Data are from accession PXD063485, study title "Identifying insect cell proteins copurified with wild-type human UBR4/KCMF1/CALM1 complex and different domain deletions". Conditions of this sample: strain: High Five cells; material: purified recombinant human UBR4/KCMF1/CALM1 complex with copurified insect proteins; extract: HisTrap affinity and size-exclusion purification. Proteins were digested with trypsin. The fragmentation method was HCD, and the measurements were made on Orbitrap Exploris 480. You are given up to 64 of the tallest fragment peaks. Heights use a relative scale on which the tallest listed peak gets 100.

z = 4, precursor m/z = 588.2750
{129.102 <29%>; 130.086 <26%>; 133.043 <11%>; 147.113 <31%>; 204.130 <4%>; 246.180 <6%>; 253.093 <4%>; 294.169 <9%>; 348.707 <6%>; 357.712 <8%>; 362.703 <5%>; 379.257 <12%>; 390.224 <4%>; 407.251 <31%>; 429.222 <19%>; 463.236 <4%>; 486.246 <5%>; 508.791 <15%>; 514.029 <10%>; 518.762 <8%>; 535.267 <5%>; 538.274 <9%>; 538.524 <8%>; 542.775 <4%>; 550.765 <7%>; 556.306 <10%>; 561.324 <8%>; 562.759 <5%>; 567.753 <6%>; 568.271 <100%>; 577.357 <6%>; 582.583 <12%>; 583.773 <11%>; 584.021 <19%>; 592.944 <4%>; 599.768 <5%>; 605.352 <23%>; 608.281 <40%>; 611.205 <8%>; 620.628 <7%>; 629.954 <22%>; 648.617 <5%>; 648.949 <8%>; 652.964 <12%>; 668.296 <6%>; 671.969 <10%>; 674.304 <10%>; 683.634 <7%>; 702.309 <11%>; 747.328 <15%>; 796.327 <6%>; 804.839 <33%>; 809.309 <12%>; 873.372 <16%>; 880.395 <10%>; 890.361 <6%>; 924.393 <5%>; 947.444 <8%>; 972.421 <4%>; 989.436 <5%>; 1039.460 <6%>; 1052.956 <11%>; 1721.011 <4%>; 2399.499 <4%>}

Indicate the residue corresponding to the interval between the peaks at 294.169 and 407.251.
The gap equals 113.082 and corresponds to leucine or isoleucine (L/I), which has a residue mass of 113.084.

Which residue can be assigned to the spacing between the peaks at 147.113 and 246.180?
Here the gap is 99.067, a match for valine (V) with its residue mass of 99.068.

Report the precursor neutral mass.
2349.071 Da, which is the difference m/z − 1.00728 multiplied by 4.

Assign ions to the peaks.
{"147.11": "y1 +K", "246.18": "y2 +V", "463.24": "y4 +C(cam)G", "568.27": "y9^2+", "747.33": "y12^2+ +NED", "804.84": "y13^2+ +D", "873.37": "y14^2+ +H", "582.58": "y14^3+", "972.42": "y16^2+ +PT", "648.62": "y16^3+", "294.17": "b2 +RH", "407.25": "b3 +L", "204.13": "b3^2+", "605.35": "b5 +PT", "429.22": "b7^2+ +HD", "486.25": "b8^2+ +N", "550.77": "b9^2+ +E", "608.28": "b10^2+ +D", "880.40": "b14^2+", "629.95": "b15^3+ +Q", "1052.96": "b17^2+ +C(cam)G", "702.31": "b17^3+", "129.10": "y1-H2O", "130.09": "y1-NH3", "796.33": "y13-NH3^2+", "390.22": "b3-NH3", "362.70": "b6-H2O^2+", "599.77": "b10-NH3^2+", "379.26": "a3", "577.36": "a5", "583.77": "parent-H2O^4+", "584.02": "parent-NH3^4+", "253.09": "internal HD", "133.04": "imm. C(cam)", "648.95": "y16^3+ isotope"}

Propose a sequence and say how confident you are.
RHLPTHDNEDVRC(cam)EQC(cam)GVK
Estimated probability: 0.99